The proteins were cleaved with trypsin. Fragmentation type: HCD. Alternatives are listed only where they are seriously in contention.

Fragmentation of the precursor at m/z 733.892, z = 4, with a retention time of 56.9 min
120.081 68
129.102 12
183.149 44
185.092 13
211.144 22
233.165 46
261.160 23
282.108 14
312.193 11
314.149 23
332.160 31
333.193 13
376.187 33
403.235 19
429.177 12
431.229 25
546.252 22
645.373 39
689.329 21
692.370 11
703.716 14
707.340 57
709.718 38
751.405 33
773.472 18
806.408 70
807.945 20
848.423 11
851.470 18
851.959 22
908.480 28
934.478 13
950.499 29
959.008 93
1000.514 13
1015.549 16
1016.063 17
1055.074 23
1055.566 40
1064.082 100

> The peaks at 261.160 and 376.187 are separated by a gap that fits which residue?
A gap of 115.027 fits aspartate (D), residue mass 115.027.

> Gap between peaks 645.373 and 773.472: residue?
That is a gap of 128.099, so it matches lysine (K) (residue mass 128.095).

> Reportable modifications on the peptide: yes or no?
No reportable modification.

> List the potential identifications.
FLDPSFVPITNSLTQELQEKPSKWK (prob. 0.99)

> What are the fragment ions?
[(120.081, "F immonium"), (129.102, "y_1-H2O"), (183.149, "int. PI-CO"), (185.092, "int. PS"), (211.144, "int. PI"), (233.165, "a_2"), (261.160, "b_2"), (312.193, "int. PIT"), (314.149, "int. PSF-H2O"), (332.160, "int. PSF"), (333.193, "y_2"), (376.187, "b_3"), (431.229, "int. PSFV"), (645.373, "y_5"), (689.329, "b_6-H2O"), (692.370, "y_11-NH3++"), (707.340, "b_6"), (709.718, "y_18+++"), (751.405, "y_12++"), (773.472, "y_6"), (806.408, "b_7"), (807.945, "y_13++"), (851.470, "y_14++"), (908.480, "y_15++"), (950.499, "y_16-NH3++"), (959.008, "y_16++"), (1015.549, "y_17++"), (1055.074, "y_18-H2O++"), (1055.566, "y_18-NH3++"), (1064.082, "y_18++")]